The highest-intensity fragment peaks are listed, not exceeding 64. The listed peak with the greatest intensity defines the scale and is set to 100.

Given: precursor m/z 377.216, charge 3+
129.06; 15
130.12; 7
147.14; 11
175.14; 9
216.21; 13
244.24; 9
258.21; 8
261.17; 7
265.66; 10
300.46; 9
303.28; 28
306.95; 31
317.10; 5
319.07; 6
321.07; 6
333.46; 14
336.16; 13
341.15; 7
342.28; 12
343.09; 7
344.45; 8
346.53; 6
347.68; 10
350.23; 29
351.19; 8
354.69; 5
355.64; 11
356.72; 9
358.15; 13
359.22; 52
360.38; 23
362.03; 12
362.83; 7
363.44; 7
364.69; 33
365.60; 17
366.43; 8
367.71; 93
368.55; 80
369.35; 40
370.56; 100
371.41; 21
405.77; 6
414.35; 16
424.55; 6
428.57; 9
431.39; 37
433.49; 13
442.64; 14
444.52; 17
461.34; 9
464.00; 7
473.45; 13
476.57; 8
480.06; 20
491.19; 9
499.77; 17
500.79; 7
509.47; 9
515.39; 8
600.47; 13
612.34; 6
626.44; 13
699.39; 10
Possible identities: {"AIKESAVGAGAR": "95%"}
Mods: none
Formula: C47H84N16O16
Calculated mass: 1128.6251 Da
Bonds covered: 5 of 11
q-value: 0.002
Measured neutral mass: 1128.626 Da
Residues whose order the peaks leave open: A1-I2, K3-A6, G8-A9, G10-A11
Fragment matches: y1+ 175.14 | y3+ 303.28 | b7++ 350.23 | y5+ 431.39 | y10++ 473.45 | b6+ 600.47 | b7+ 699.39

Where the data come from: Species in the dataset: Bathymodiolus thermophilus and Bathymodiolus azoricus. Recorded for this sample: material: gill tissue. Peptides were generated by digestion with trypsin. The fragment scans are low resolution (about ±0.5 m/z).